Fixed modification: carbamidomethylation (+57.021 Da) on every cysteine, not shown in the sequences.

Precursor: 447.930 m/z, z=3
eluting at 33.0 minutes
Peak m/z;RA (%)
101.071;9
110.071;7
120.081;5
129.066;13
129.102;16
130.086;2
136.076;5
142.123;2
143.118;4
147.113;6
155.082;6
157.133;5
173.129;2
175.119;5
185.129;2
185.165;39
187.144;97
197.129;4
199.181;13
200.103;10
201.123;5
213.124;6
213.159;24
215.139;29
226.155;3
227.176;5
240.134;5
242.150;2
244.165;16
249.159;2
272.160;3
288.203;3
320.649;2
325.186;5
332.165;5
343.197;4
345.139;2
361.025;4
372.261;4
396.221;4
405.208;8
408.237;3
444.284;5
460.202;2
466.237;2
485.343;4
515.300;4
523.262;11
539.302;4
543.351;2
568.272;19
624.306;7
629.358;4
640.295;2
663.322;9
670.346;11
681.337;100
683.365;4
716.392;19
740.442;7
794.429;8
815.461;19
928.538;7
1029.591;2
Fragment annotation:
147.11	y1
244.17	y2
372.26	y3
629.36	y5
716.39	y6
815.46	y7
408.24	y7^2+
928.54	y8
1029.59	y9
515.30	y9^2+
129.07	b2
200.10	b3
129.10	y1-18
130.09	y1-17
226.16	y2-18
242.15	y4-18^2+
396.22	b5-18
101.07	a2
Best candidate: AGALTIVSQEKPK
Confidence in the match: 0.99
Theoretical neutral mass: 1340.7664 Da
Share of listed intensity explained: 22%
Observed mass: 1340.768 Da
Further peaks fit a co-eluting peptide: TLGTGSFGR (2+, m/z 448.23): y1 175.12, b2 215.14, b3 272.16, y4 466.24, y5 523.26, y6 624.31

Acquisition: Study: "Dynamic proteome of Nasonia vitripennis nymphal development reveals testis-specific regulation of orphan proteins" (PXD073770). Species sampled: Nasonia vitripennis. Digestion was done with trypsin. Which instrument? Q Exactive HF.